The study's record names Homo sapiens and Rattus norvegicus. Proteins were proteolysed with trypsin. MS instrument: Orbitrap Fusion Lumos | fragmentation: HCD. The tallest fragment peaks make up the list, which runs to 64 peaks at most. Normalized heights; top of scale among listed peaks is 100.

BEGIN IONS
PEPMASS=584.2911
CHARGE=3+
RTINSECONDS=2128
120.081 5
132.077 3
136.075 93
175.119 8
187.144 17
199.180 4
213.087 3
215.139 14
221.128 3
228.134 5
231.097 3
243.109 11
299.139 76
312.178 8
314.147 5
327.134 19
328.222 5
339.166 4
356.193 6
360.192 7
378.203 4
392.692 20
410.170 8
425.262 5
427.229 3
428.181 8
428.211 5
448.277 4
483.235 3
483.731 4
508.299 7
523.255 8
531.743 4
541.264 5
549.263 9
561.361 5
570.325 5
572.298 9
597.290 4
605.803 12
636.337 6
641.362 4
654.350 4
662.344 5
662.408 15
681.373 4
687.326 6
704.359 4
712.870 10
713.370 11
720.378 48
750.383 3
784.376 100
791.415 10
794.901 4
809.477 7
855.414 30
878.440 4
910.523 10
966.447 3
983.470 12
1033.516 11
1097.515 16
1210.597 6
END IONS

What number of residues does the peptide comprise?
It has 14 residues.

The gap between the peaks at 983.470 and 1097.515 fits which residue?
Gap: 114.045 | Match: asparagine (N) | Residue mass: 114.043

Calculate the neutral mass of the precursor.
1749.851 Da, which is the difference m/z − 1.00728 multiplied by 3.

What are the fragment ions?
175.119 y1 +R, 312.178 y2 +H, 425.262 y3 +L, 572.298 y4 +M(+15.99), 687.326 y5 +D, 784.376 y6 +P, 392.692 y6^2+, 855.414 y7 +A, 428.211 y7^2+, 983.470 y8 +Q, 1097.515 y9 +N, 549.263 y9^2+, 1210.597 y10 +L, 605.803 y10^2+, 662.344 y11^2+ +L, 712.870 y12^2+ +T, 327.134 b2 +YY, 428.181 b3 +T, 541.264 b4 +L, 654.350 b5 +L, 508.299 y4-64, 720.378 y6-64, 791.415 y7-64, 966.447 y8-17, 483.235 y8-18^2+, 483.731 y8-17^2+, 1033.516 y9-64, 597.290 y10-17^2+, 704.359 y12-17^2+, 410.170 b3-18, 523.255 b4-18, 636.337 b5-18, 750.383 b6-18, 878.440 b7-18, 299.139 a2, 187.144 int(TL-28), 213.087 int(PD), 215.139 int(TL), 228.134 int(LN), 243.109 int(NQ), 314.147 int(NQA), 328.222 int(TLL), 356.193 int(LNQ), 360.192 int(YTL-18), 378.203 int(YTL), 427.229 int(LNQA), 136.075 imm(Y), 713.370 y12^2+ isotope

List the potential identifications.
1. YYTLLNQAPDM(+15.99)LHR 99%

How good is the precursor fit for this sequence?
theoretical_mz=584.2909; error=+0.4 ppm.

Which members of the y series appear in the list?
y1, y2, y3, y4, y5, y6, y7, y8, y9, y10, y11 and y12.

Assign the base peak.
m/z 784.376 corresponds to y6, i.e. the last 6 residues (PDMLHR), charge 1+.